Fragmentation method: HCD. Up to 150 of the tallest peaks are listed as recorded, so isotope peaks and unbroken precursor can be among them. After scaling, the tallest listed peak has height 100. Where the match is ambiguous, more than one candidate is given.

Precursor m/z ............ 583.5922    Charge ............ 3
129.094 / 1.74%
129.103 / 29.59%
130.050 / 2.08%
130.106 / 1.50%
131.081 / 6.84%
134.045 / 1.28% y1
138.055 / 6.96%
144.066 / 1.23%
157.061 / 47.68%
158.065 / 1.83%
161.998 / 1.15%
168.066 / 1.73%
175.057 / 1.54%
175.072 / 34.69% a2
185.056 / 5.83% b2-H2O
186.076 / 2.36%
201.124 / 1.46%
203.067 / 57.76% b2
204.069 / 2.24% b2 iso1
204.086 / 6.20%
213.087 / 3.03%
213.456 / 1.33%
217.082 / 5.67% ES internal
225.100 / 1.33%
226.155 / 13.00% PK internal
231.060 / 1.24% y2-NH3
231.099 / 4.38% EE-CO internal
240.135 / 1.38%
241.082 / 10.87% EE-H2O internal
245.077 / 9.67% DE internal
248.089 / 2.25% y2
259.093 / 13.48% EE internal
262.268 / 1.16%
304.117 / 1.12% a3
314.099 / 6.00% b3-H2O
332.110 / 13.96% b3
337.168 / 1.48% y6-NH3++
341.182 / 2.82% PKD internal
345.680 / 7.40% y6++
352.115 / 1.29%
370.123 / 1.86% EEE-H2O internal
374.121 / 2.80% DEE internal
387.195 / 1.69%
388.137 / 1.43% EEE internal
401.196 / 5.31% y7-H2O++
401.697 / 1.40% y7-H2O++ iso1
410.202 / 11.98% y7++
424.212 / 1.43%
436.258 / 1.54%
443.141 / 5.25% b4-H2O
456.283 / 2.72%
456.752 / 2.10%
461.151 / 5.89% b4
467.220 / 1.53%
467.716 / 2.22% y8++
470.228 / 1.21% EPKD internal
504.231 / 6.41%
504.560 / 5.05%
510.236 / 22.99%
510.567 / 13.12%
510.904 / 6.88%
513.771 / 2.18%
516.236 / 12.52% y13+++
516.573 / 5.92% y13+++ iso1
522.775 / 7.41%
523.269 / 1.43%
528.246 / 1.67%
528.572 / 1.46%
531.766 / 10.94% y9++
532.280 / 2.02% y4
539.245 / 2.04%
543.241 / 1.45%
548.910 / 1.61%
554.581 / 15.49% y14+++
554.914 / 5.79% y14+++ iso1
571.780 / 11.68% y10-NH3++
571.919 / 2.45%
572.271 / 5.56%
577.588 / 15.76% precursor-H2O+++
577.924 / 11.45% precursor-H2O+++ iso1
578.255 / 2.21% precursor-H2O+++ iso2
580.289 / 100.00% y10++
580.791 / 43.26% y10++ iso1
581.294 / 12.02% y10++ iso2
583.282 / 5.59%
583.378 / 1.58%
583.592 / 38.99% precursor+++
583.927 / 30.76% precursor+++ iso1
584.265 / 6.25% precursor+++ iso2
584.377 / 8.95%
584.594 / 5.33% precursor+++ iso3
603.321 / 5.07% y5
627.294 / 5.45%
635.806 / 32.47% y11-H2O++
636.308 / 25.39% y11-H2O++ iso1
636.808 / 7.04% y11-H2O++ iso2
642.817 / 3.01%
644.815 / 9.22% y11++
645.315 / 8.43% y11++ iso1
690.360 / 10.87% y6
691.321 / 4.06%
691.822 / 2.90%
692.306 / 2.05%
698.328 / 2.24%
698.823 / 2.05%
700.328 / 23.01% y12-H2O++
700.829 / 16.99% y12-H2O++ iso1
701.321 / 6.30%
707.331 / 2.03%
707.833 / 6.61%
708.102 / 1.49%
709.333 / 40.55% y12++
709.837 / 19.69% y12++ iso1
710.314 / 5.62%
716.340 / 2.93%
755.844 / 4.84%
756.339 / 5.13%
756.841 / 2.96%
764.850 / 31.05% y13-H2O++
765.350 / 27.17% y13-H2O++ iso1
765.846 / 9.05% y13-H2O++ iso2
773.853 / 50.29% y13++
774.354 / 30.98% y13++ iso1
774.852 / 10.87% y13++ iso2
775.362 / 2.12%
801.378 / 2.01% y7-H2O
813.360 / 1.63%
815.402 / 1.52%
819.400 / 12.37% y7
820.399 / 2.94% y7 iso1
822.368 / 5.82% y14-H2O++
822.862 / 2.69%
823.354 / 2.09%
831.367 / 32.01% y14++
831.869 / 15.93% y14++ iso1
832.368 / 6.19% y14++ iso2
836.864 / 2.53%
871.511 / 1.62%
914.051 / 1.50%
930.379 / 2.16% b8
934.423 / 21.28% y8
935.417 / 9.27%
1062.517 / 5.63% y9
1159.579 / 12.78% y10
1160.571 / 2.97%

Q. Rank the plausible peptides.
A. SDEEEPKDESARKND (very strong)